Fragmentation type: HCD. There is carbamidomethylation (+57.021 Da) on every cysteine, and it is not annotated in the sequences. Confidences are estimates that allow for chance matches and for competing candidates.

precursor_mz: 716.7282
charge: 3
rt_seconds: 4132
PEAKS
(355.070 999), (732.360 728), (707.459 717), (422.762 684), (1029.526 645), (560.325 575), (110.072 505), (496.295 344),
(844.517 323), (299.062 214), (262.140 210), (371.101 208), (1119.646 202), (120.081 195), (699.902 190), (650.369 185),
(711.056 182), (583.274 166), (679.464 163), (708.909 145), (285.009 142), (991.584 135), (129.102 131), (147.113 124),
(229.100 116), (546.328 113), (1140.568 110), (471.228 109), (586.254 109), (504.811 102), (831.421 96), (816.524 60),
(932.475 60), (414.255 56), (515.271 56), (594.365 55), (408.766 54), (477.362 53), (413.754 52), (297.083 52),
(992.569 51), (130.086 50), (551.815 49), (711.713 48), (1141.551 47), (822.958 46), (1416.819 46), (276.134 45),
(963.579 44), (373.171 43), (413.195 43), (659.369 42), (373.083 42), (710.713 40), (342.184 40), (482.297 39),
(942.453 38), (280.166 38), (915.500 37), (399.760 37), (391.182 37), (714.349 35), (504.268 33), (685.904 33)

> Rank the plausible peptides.
  QIRPVIHFQPTVPMLEDK (near certain)

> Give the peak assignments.
ion	m/z
immonium H	110.072
immonium F	120.081
y1-H2O+	129.102
y1-NH3+	130.086
y1+	147.113
internal PM	229.100
y2+	262.140
internal FQ	276.134
internal PML	342.184
y3-H2O+	373.171
y3+	391.182
internal HFQ	413.195
b7-H2O++	413.754
b7++	422.762
internal PMLE	471.228
b8++	496.295
y4+	504.268
y9++	515.271
b9-NH3++	551.815
b9++	560.325
internal PMLED	586.254
b11-H2O++	650.369
b11++	659.369
a6+	679.464
b12-H2O++	699.902
b6+	707.459
b12++	708.909
prec-NH3+++	711.056
y6-H2O+	714.349
y6+	732.360
a7+	816.524
b14++	822.958
y7+	831.421
b7+	844.517
y8+	932.475
b8+	991.584
y9+	1029.526
b9+	1119.646
y10-NH3+	1140.568
b12+	1416.819

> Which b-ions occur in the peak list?
b6, b7, b8, b9, b11, b12 and b14.

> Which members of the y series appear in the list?
y1, y2, y3, y4, y6, y7, y8 and y9.

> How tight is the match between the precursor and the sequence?
Calculated m/z: 716.7260; error: +3.1 ppm.